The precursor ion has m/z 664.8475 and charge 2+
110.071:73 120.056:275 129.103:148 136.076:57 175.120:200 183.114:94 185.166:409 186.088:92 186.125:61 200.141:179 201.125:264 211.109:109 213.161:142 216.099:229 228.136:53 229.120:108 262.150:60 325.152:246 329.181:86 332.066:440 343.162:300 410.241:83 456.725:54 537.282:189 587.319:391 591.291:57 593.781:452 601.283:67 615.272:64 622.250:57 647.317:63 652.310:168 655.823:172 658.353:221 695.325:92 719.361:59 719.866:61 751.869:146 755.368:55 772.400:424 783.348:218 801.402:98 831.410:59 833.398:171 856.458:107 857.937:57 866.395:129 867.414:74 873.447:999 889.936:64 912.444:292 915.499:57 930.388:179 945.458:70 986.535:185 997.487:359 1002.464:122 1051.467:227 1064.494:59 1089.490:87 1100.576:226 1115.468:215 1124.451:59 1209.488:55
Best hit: EVNITNAPEVSR [confident]
Modifications: none
Chemical formula: C55H93N17O21
Theoretical neutral mass: 1327.6732 Da
Precursor error: +5.5 ppm
Intensity explained: 36%
Cleavages seen: 8 of 11
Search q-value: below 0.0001
Peak annotations:
175.120	y1+
201.125	a2+
211.109	b2-H2O+
229.120	b2+
262.150	y2+
325.152	b3-H2O+
329.181	internal-NIT
343.162	b3+
587.319	y5+
658.353	y6+
755.368	y7-NH3+
772.400	y7+
873.447	y8+
986.535	y9+
1100.576	y10+
Probably co-isolated: VIGQM[Oxidation]MDGYAAR (2+), giving b2+ 213.161, y5+ 537.282, y6+ 652.310, y7+ 783.348, y8+ 930.388, y10+ 1115.468

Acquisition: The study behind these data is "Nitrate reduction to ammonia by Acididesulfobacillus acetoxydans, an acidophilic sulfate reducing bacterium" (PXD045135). The material is from Acididesulfobacillus acetoxydans. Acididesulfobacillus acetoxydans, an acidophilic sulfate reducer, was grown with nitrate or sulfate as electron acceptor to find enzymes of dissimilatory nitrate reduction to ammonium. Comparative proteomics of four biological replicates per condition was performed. The peptides come from proteins digested with trypsin. Spectra were acquired by HCD fragmentation; the instrument was Orbitrap Exploris 480.